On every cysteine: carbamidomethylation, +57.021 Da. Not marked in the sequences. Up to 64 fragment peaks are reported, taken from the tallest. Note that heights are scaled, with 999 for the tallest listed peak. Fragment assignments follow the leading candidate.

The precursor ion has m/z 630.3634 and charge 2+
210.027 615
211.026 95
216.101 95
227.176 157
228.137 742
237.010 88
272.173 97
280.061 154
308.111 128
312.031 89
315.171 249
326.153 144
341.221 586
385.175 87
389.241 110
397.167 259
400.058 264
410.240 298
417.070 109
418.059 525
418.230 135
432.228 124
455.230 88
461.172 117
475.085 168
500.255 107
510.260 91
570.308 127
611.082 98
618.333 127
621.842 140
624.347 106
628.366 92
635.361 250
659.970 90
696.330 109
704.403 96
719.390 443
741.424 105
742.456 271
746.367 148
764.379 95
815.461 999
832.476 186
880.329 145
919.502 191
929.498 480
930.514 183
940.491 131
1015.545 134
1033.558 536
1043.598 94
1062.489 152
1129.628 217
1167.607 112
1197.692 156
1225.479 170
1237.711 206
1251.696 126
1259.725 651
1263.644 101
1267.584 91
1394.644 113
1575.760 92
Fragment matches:
m/z 418.230: y4
m/z 719.390: y7 +TSL
m/z 832.476: y8 +L
m/z 919.502: y9 +S
m/z 1033.558: y10 +N
m/z 227.176: b2 +IL
m/z 341.221: b3 +N
m/z 815.461: y8-17
m/z 1015.545: y10-18
m/z 1129.628: y11-17
m/z 410.240: b4-18
m/z 621.842: prec-17(2+)
m/z 1259.725: prec
Likeliest peptide: ILNSLTSLGDVK [0.90]
PTMs: none; Precursor mass error: -0.8 ppm; Cleavages seen: 5 of 11; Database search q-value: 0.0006; Measured neutral mass: 1258.712 Da; Residues whose order the peaks leave open: T6-L8, G9-K12

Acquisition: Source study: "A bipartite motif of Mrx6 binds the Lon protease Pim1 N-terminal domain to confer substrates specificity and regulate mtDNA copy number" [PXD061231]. The sample comes from Saccharomyces cerevisiae. The sample: material: mitochondria. The peptides result from digestion with trypsin. The mass spectrometer was impact II. Processing: isotope clusters collapsed and converted to charge 1; other peaks left as measured.